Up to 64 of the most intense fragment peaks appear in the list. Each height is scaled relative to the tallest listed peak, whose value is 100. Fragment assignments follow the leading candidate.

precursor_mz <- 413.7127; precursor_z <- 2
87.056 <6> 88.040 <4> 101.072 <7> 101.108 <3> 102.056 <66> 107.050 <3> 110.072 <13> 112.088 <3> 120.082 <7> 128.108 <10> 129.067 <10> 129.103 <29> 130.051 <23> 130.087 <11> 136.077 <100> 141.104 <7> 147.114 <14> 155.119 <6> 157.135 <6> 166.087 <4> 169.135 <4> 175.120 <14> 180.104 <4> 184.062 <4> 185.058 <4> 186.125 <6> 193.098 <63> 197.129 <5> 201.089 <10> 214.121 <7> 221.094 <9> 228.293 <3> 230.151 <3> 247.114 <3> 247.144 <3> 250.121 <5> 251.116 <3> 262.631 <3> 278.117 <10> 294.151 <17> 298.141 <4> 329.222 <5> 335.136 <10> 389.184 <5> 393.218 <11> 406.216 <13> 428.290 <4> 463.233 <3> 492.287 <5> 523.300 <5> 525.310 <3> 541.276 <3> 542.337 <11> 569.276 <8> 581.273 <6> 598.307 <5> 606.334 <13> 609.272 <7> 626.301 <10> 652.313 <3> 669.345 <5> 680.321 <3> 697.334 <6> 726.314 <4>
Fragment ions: 87.056 = Imm-N, 101.108 = Imm-K, 129.103 = y(1)-H2O, 130.087 = y(1)-NH3, 136.077 = Imm-Y, 147.114 = y(1), 193.098 = a(2), 221.094 = b(2), 230.151 = y(2)-CH4SO, 294.151 = y(2), 329.222 = y(3)-CH4SO, 335.136 = b(3), 393.218 = y(3), 428.290 = y(4)-CH4SO, 492.287 = y(4), 542.337 = y(5)-CH4SO, 606.334 = y(5), 652.313 = a(6), 680.321 = b(6)
Peptide call: GYNVVM[Oxidation]K
Confidence in the match: 98%
PTMs: oxidation on M6; Precursor error: +6.5 ppm; Matched intensity: 49%

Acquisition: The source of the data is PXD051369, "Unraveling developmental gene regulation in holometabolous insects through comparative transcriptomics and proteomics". This one is from Bombyx mori. The sample: material: whole animal; time: egg, freshly laid (white); stage: egg. Protease for the digest: trypsin. Which instrument and fragmentation? Orbitrap Exploris 480 and HCD.